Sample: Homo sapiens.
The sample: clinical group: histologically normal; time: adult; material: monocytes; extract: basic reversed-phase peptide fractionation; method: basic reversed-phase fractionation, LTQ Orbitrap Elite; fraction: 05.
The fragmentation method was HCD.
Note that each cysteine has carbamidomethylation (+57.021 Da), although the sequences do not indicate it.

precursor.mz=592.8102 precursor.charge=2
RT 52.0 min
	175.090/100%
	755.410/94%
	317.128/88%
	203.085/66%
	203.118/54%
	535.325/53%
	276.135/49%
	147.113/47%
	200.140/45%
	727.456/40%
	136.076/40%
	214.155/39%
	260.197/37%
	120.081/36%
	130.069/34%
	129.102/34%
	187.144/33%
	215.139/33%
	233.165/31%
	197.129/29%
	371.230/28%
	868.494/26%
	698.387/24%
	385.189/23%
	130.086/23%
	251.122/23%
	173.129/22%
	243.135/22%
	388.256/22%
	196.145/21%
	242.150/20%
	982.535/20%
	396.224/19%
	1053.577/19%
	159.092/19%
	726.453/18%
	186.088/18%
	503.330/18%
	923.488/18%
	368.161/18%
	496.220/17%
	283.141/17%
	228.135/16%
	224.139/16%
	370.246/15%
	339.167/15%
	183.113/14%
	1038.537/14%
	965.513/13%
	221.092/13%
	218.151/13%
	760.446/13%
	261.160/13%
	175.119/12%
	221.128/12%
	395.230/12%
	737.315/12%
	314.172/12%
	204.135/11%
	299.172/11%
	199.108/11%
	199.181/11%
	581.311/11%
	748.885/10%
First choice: MANLGYFQLK, very high, 99%
PTMs: none | Formula: C55H85N13O14S | Error: -0.1 ppm | Bond coverage: 9 of 9 | From protein: UDP-glucose:glycoprotein glucosyltransferase 1 (UGGT1, Q9NYU2) | Residues the ladder does not order: none
What each peak is: 175.090 (a2), 755.410 (y6), 317.128 (b3), 203.085 (b2), 535.325 (y4), 276.135 (int. FQ), 147.113 (y1), 200.140 (int. NL-CO), 136.076 (Imm-Y), 214.155 (int. QL-CO), 260.197 (y2), 120.081 (Imm-F), 129.102 (y1-H2O), 371.230 (y3-NH3), 868.494 (y7), 698.387 (y5), 130.086 (y1-NH3), 388.256 (y3), 242.150 (int. QL), 982.535 (y8), 1053.577 (y9), 186.088 (int. AN), 368.161 (int. GYF), 496.220 (int. GYFQ), 228.135 (int. NL), 370.246 (y3-H2O), 965.513 (y8-NH3), 221.092 (int. GY), 299.172 (int. ANL)